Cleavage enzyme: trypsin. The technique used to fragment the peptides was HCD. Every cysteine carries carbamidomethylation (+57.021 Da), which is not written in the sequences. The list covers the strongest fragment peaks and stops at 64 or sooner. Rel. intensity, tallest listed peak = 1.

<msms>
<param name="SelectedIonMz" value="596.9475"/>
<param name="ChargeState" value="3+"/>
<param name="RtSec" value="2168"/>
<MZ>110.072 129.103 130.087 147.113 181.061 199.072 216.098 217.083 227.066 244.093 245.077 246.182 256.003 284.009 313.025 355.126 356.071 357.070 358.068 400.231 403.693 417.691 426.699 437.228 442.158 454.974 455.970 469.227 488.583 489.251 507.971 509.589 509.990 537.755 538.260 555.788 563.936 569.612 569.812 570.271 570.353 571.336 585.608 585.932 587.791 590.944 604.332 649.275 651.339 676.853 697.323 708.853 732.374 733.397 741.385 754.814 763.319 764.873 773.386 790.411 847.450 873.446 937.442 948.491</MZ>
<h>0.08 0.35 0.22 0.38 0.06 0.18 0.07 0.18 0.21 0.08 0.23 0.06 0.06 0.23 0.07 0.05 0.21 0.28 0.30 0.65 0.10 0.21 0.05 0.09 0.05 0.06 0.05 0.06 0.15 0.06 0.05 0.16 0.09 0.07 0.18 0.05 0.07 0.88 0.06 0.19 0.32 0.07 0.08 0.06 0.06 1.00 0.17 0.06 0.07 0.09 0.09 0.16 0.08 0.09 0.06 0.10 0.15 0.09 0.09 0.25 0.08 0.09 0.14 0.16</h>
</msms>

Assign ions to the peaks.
[(147.113, "y1"), (246.182, "y2"), (604.332, "y5"), (790.411, "y6"), (937.442, "y7"), (469.227, "y7²⁺"), (537.755, "y8²⁺"), (651.339, "y10²⁺"), (708.853, "y11²⁺"), (245.077, "b2"), (426.699, "b7²⁺"), (129.103, "y1-H2O"), (130.087, "y1-NH3"), (773.386, "y6-NH3"), (873.446, "y7-CH4SO"), (437.228, "y7-CH4SO²⁺"), (676.853, "y11-CH4SO²⁺"), (227.066, "b2-H2O"), (355.126, "b3-H2O"), (697.323, "b6-H2O"), (417.691, "b7-H2O²⁺"), (763.319, "b12-H2O²⁺"), (217.083, "a2"), (590.944, "parent-H2O³⁺"), (110.072, "immonium H")]

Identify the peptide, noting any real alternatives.
EDQDKVHM[+15.9949]WEQTVK [99%]